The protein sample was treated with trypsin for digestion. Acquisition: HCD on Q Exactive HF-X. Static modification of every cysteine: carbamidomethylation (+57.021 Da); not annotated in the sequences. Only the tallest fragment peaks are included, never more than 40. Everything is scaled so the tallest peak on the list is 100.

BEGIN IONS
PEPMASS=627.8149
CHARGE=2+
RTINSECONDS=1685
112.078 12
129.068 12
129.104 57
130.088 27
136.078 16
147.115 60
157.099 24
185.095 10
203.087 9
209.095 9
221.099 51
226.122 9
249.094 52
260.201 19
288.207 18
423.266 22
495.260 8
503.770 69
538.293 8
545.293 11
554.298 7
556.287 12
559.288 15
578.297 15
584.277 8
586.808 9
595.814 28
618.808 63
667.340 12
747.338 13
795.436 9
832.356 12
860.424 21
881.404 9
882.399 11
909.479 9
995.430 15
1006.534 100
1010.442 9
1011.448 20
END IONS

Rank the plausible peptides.
M[+15.9949]TPNKEDYLK (prob. 99%)

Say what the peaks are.
129.104 -> y(1)-H2O | 130.088 -> y(1)-NH3 | 136.078 -> immonium Y | 147.115 -> y(1) | 185.095 -> b(2)-CH4SO | 221.099 -> a(2) | 249.094 -> b(2) | 260.201 -> y(2) | 423.266 -> y(3) | 495.260 -> y(8)-NH3++ | 503.770 -> y(8)++ | 538.293 -> y(4) | 545.293 -> y(9)-H2O++ | 554.298 -> y(9)++ | 584.277 -> int PNKED | 595.814 -> prec-CH4SO++ | 618.808 -> prec-H2O++ | 667.340 -> y(5) | 747.338 -> int PNKEDY | 795.436 -> y(6) | 832.356 -> b(7) | 909.479 -> y(7) | 995.430 -> b(8) | 1006.534 -> y(8)

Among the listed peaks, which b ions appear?
b2, b7 and b8.

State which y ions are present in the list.
y1, y2, y3, y4, y5, y6, y7, y8 and y9.